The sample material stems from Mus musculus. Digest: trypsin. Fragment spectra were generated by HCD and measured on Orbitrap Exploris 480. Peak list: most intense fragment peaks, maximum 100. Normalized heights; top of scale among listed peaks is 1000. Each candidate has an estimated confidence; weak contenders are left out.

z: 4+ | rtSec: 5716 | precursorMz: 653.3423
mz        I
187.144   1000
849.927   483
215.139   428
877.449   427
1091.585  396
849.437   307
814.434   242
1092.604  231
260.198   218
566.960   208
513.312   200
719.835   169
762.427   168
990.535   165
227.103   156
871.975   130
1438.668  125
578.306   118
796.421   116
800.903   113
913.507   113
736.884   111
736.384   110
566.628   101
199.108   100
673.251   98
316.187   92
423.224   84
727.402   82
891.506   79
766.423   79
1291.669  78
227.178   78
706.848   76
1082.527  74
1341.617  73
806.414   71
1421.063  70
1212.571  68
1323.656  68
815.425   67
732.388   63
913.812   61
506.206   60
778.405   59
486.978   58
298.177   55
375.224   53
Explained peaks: {"260.198": "y_2", "375.224": "y_3", "513.312": "y_9++", "566.628": "y_15+++", "673.251": "internal PEMEAD", "727.402": "b_7", "736.384": "y_13++", "736.884": "y_13++ iso1", "796.421": "b_8-H2O", "800.903": "y_14++", "814.434": "b_8", "849.437": "y_15++", "849.927": "b_16++", "913.507": "b_9"}
Peptide: LKGEIDASVPEMEADLRGPQVDIK
Conf.: strong
Formula: C112H188N30O39S
Monoisotopic mass: 2609.3371 Da
Precursor error: +1.2 ppm
Explained intensity: 31%
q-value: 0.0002
Source protein: AHNAK nucleoprotein (Ahnak, E9Q616)
Organism: Mus musculus
Neutral mass: 2609.340 Da
Order not shown by the fragments: L1-A7, M12-D15, R17-V21, I23-K24